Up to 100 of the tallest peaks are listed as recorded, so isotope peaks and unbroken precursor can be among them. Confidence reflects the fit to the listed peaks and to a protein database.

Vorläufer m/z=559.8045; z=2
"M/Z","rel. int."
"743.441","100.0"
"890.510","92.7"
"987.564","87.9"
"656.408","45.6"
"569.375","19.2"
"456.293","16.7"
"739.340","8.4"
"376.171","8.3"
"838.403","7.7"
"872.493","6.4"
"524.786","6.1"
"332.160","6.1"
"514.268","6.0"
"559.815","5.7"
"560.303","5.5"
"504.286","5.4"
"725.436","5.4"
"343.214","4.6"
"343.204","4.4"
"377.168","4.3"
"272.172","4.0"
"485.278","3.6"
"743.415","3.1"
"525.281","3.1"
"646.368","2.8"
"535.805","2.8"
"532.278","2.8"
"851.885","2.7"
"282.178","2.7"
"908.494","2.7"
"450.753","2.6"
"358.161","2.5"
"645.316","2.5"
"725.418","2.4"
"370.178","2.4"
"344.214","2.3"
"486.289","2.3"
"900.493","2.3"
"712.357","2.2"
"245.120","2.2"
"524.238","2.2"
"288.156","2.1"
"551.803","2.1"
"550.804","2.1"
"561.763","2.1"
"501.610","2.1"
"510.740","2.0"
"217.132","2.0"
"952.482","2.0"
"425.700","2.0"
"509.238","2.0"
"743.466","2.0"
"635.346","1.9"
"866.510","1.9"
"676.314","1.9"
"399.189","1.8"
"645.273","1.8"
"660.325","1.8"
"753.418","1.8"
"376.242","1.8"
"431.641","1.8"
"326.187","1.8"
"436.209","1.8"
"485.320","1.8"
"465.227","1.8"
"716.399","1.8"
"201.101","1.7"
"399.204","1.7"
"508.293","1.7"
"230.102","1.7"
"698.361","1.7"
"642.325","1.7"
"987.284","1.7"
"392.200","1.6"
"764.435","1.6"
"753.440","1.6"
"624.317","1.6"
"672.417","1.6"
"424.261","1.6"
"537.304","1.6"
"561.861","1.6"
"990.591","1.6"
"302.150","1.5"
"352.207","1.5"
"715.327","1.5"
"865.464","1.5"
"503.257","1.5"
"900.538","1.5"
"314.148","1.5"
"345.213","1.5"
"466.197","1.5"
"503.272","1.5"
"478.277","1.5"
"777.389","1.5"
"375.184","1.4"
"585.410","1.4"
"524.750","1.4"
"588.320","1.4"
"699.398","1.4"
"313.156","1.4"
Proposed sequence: MPFSSLLAPR
Estimated probability: 99%
Chemical formula: C51H83N13O13S | Monoisotopic mass: 1117.5954 Da | Matched intensity: 69%
What each peak is: 272.172 y2; 288.156 SSL internal; 314.148 PFS-H2O internal; 332.160 PFS internal; 343.214 y3; 344.214 y3 isotope; 358.161 b3-H2O; 376.171 b3; 456.293 y4; 485.278 y9-H2O++; 532.278 PFSSL internal; 550.804 prec-H2O++; 569.375 y5; 656.408 y6; 725.436 y7-H2O; 743.441 y7; 872.493 y8-H2O; 890.510 y8; 987.564 y9

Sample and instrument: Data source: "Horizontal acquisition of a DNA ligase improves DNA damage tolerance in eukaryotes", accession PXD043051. Organism of origin: Adineta vaga. Conditions of this sample: material: whole animal soluble protein extract. Digestion enzyme: trypsin. Measurements were performed with timsTOF Pro as the instrument.